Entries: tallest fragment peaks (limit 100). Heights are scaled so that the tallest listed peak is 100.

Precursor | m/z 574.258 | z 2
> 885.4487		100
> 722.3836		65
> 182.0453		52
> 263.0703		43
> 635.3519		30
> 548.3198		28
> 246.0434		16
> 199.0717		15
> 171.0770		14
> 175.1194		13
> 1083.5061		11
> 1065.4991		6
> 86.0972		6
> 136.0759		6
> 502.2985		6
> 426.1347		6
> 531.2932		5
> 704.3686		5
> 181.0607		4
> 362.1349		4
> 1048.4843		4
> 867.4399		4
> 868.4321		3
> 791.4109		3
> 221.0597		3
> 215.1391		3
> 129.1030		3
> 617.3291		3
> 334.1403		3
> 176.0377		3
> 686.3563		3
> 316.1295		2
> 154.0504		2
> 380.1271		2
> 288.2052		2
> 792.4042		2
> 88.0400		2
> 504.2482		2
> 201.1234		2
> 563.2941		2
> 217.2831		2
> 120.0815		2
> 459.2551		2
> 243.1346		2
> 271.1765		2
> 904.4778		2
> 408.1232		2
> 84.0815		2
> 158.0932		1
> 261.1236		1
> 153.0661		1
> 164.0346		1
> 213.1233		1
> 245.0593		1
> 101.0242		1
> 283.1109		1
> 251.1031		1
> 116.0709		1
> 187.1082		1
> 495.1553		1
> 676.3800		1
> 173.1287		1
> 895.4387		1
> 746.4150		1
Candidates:
1) DM[+15.9949]YSSPYLR - 99%
Monoisotopic mass: 1146.5016 Da; Protein match: TRPM8 channel-associated factor 1 (TCAF1, Q9Y4C2); Protein's organism: Homo sapiens; Measured neutral mass: 1146.501 Da
Fragment assignments: y7 885.4487, y6 722.3836, b2 263.0703, y5 635.3519, y4 548.3198, b2-CH4SO 199.0717, y1 175.1194, imm. L/I 86.0972, imm. Y 136.0759, b3 426.1347, y4-NH3 531.2932, y6-H2O 704.3686, b3-CH4SO 362.1349, y7-H2O 867.4399, y2 288.2052, a1 88.0400, y2-NH3 271.1765, b3-H2O 408.1232, y1-NH3 158.0932, PY internal 261.1236, b2-H2O 245.0593, YS internal 251.1031, b4-H2O 495.1553

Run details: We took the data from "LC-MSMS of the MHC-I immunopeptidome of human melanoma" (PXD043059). Sampled organism(s): Homo sapiens. Sample details: extract: MHC class I immunoprecipitated peptides. The analysis was done without digesting the sample with a protease. What were the spectra measured on? orbitrap.